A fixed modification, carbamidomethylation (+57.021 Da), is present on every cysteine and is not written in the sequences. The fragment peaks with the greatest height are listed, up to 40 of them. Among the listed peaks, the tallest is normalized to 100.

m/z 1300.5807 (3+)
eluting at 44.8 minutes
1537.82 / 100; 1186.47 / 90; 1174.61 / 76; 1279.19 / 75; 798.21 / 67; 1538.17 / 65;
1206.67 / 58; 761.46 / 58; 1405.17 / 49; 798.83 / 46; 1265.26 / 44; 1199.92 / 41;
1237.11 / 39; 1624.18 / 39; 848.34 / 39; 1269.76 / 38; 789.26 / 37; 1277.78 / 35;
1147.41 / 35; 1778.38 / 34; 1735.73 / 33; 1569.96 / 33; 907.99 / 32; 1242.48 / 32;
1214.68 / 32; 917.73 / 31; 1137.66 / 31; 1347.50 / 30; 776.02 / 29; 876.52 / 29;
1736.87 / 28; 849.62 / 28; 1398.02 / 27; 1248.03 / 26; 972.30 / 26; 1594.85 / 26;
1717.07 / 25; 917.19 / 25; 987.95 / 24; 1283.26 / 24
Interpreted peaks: 761.46 y6, 876.52 y7 +D, 917.19 y16++, 1174.61 y21++, 1347.50 y25++, 1778.38 y32++, 1206.67 b10, 1569.96 b29++, 1594.85 y14 or y29++
Plausible peptides:
1) NTEFYGDEHLGSTTNGNMVHTPATGNYDDSLETRR, 0.90
PTMs: none | Explained intensity: 22% | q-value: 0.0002 | Precursor neutral mass: 3898.720 Da | Stretches of unproven order: N1-E3, F4-L10, G11-T14, N15-V19, H20-D28, S30-R35

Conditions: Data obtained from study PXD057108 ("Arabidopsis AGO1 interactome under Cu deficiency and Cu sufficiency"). This sample is of Arabidopsis thaliana origin. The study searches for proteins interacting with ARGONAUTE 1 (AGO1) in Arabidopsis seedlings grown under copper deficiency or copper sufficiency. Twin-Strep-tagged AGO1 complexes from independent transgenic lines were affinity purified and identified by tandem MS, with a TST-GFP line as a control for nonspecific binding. Peptides were produced with trypsin as the protease. Which instrument and fragmentation? Orbitrap Fusion and CID. Fragment m/z values are accurate only to about 0.5.